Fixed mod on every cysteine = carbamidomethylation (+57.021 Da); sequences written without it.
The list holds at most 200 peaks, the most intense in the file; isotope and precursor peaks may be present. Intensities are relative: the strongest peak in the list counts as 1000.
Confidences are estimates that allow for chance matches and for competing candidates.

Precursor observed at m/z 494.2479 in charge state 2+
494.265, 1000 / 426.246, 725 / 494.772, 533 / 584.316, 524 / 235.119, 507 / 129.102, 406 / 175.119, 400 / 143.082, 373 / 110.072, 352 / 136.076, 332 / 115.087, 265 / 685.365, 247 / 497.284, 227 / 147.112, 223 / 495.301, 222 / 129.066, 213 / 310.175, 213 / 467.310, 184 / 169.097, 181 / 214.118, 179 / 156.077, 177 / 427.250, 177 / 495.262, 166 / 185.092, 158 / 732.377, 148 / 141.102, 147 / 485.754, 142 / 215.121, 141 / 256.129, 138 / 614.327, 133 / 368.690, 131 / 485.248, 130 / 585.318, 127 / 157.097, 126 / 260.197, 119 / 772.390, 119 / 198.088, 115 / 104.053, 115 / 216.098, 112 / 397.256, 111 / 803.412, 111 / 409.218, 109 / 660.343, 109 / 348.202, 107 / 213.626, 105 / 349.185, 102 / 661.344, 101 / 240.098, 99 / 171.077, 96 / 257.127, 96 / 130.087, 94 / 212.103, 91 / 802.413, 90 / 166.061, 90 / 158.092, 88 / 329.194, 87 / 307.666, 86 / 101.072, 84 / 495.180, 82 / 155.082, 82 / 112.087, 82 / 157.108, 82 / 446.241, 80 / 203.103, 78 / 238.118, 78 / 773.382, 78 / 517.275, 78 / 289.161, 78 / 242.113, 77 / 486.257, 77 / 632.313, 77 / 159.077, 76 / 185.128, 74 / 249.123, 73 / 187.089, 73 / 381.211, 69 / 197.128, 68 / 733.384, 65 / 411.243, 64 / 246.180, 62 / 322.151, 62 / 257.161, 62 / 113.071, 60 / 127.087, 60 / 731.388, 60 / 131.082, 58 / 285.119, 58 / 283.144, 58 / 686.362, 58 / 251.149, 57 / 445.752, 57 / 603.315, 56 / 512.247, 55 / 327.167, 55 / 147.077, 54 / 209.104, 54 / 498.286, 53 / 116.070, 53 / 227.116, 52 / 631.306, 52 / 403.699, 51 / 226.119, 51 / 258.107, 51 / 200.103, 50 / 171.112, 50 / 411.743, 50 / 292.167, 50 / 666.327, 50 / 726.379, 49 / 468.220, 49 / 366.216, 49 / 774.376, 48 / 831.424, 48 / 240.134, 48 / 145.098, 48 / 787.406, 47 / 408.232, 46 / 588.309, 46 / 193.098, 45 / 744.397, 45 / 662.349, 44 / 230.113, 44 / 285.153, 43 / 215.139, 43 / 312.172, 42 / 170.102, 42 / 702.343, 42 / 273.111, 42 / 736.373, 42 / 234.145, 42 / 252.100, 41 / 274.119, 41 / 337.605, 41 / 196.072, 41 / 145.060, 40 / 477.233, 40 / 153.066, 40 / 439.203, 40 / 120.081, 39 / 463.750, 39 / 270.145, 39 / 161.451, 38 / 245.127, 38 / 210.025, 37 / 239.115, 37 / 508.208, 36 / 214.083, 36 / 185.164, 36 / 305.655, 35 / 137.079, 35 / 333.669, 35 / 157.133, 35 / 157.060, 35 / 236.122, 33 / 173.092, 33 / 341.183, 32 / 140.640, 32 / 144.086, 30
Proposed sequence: AGSSTSAPPGR (prob. 99%)
Modifications: none; Monoisotopic mass: 986.4781 Da; Matched intensity: 23%; Cleavages seen: 8 of 10; Species: Chlamydomonas reinhardtii; Observed mass: 986.481 Da
Fragment assignments:
ion	m/z
a_2	101.072
imm(R-NH3)	112.087
b_2	129.066
y_1-H2O	157.108
y_1-NH3	158.092
y_1	175.119
b_3-H2O	198.088
b_3	216.098
internal-SAP-H2O	238.118
internal-SAP	256.129
b_4-H2O	285.119
y_3	329.194
y_4-NH3	409.218
y_4	426.246
y_4 iso1	427.250
y_5	497.284
y_5 iso1	498.286
y_6	584.316
y_6 iso1	585.318
y_7	685.365
y_8	772.390

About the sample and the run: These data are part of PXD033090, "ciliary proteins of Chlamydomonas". Species: Chlamydomonas reinhardtii. The sample: strain: 21gr (CC-1690, mt+); genotype: wild type; material: cilia. The peptides come from proteins digested with trypsin. Mass spectrometer: Q Exactive HF. Fragmentation method: HCD.